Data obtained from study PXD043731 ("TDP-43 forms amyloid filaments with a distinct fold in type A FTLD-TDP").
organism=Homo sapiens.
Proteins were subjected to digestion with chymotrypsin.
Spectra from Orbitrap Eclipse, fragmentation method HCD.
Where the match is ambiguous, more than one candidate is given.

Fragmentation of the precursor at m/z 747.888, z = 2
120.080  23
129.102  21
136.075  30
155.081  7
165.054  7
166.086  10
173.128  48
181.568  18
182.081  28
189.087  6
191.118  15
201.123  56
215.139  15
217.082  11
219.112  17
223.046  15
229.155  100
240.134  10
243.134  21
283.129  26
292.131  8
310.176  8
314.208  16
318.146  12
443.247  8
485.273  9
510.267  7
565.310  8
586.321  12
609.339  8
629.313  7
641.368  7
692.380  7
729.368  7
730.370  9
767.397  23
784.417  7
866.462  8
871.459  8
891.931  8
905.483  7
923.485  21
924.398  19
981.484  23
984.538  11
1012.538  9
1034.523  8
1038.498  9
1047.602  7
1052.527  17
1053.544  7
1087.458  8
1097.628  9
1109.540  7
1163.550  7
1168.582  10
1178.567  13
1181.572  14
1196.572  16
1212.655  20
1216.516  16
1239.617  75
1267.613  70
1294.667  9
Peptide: SLLEEGVKQLDTY
Probability correct: 0.99
Close rivals: none
Modifications: none
Molecular formula: C66H107N15O24
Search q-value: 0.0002
Species: Homo sapiens
Neutral mass: 1493.761 Da
Fragment annotation: imm(Y) 136.08, a2 173.13, y1 182.08, b2 201.12, y2 283.13, b3 314.21, b4 443.25, int. KQLD 485.27, b6 629.31, y6 767.40, y7 866.46, y8-H2O 905.48, y8 923.49, b9 984.54, y9-H2O 1034.52, y9 1052.53, b10 1097.63, y10-H2O 1163.55, y10 1181.57, b11 1212.66, y11 1294.67